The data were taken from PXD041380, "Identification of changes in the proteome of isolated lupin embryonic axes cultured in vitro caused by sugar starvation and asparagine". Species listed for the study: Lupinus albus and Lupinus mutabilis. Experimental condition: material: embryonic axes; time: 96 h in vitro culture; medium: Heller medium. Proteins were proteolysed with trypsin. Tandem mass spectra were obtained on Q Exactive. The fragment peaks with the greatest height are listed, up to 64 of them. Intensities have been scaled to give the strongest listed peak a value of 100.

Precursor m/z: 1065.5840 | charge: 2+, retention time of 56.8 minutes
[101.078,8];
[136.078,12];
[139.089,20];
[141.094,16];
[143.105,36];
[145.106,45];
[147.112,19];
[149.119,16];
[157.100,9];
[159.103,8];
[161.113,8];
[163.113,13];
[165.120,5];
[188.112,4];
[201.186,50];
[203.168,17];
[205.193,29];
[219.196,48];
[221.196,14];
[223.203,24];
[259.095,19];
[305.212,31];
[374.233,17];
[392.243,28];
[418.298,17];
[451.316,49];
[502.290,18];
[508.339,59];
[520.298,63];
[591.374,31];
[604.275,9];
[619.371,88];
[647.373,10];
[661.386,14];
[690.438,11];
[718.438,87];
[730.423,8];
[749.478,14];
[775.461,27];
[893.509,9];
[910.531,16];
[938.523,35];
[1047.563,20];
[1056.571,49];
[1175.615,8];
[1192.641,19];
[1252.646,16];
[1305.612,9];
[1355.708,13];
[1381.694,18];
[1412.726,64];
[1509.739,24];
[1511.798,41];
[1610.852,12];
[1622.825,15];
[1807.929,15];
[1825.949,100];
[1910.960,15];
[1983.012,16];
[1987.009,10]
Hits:
* (+304.21)-SQVVGYQGEEQLGK(+304.21): 99%
Modifications: an iTRAQ 8-plex tag on the N-terminus and an iTRAQ 8-plex tag on K14
Molecular formula: C79[13C]14H152N24[15N]2O30
Monoisotopic mass: 2129.1578 Da
Precursor error: -2.0 ppm
Matched intensity: 56%
Bond coverage: 11 of 13
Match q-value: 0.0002
Observed mass: 2129.153 Da
Residues whose order the peaks leave open: Q7-E9
Peak assignments: 136.078 = immonium Y | 305.212 = tag ion | 392.243 = b1 | 451.316 = y1 | 502.290 = b2-H2O | 508.339 = y2 | 520.298 = b2 | 591.374 = a3 | 619.371 = b3 | 718.438 = b4 | 749.478 = y4 | 775.461 = b5 | 910.531 = a6 | 938.523 = b6 | 1047.563 = y7-NH3 | 1056.571 = precursor-H2O^2 | 1175.615 = y8-NH3 | 1192.641 = y8 | 1252.646 = b9 | 1355.708 = y9 | 1381.694 = b10 | 1412.726 = y10 | 1509.739 = b11 | 1511.798 = y11 | 1610.852 = y12 | 1622.825 = b12